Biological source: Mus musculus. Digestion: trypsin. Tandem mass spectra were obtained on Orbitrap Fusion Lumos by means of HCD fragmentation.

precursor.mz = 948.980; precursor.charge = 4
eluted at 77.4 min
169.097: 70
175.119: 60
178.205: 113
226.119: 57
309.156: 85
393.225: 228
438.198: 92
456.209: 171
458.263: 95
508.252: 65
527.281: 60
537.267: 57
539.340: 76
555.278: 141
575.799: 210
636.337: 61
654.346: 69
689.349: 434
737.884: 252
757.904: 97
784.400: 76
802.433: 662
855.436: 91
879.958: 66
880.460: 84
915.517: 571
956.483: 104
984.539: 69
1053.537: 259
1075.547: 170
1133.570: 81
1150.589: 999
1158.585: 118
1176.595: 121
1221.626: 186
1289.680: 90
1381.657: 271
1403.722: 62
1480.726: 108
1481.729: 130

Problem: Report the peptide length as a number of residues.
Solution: Residue count: 33.

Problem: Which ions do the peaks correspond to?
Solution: [(1150.589, "y10"), (802.433, "b5"), (915.517, "b6"), (689.349, "b4"), (1381.657, "y12"), (1053.537, "y9"), (393.225, "y3"), (575.799, "y10²⁺"), (1221.626, "y11"), (456.209, "int. PAGTE"), (1075.547, "b7"), (555.278, "int. PAGTEV"), (1481.729, "y13 iso1"), (1176.595, "b8"), (1158.585, "b8-H2O"), (1480.726, "y13"), (956.483, "y8"), (855.436, "y7"), (1289.680, "b9"), (1133.570, "y10-NH3"), (784.400, "y6"), (169.097, "int. PA"), (508.252, "y4"), (1403.722, "b10"), (175.119, "y1"), (226.119, "int. PAG")]

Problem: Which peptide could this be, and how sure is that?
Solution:
* [TMT6plex]-C[Carbamidomethyl]LGELIC[Carbamidomethyl]TLNAANVPAGTEVVC[Carbamidomethyl]APPTAYIDFAR (secure)

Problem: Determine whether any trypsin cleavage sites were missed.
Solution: The peptide contains none.

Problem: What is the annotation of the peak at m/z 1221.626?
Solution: The signal at m/z 1221.626 corresponds to y11, namely the last 11 residues (APPTAYIDFAR), charge 1+.

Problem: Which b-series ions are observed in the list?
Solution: b4, b5, b6, b7, b8, b9 and b10.